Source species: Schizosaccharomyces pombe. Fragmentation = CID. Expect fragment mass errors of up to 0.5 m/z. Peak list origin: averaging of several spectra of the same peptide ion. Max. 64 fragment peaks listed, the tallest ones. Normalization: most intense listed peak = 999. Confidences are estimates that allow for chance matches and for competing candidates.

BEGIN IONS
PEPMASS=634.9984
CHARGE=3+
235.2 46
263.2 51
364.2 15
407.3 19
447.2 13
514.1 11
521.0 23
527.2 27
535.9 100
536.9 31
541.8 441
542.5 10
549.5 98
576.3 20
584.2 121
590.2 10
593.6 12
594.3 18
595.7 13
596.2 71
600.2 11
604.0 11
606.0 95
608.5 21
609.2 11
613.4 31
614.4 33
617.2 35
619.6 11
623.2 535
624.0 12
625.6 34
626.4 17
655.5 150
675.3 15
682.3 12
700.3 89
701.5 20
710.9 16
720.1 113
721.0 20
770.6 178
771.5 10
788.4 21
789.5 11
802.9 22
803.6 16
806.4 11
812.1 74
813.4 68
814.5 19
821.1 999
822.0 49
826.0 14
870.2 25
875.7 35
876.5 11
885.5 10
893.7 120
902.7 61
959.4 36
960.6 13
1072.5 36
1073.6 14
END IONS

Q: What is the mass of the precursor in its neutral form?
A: 1901.973 Da, i.e. (m/z − 1.00728) × 3.

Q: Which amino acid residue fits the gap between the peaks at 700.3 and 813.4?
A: The spacing comes out at 113.1. That corresponds to leucine or isoleucine (L/I), residue mass 113.1.

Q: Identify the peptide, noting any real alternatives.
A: {"VYTTEVIGNIISEEAHK": "99%"}

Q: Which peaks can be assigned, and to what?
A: a2 = 235.2, b2 = 263.2, y9(2+) = 521.0, y15-H2O(3+) = 541.8, y10(2+) = 549.5, y11(2+) = 606.0, y5 = 613.4, y12(2+) = 655.5, y6 = 700.3, y13(2+) = 720.1, y14(2+) = 770.6, b7-H2O = 788.4, b7-H2O 13C = 789.5, y15-H2O(2+) = 812.1, y7 = 813.4, y7 13C = 814.5, y15(2+) = 821.1, y16-H2O(2+) = 893.7, y16(2+) = 902.7, b9-H2O = 959.4, b9-H2O 13C = 960.6, b10-H2O = 1072.5, b10-H2O 13C = 1073.6

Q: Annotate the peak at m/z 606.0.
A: Peak m/z 606.0 -> y11(2+): the last 11 residues (IGNIISEEAHK), charge 2+.

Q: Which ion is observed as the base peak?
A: Identity of m/z 821.1: y15(2+) - the last 15 residues (TTEVIGNIISEEAHK), charge 2+.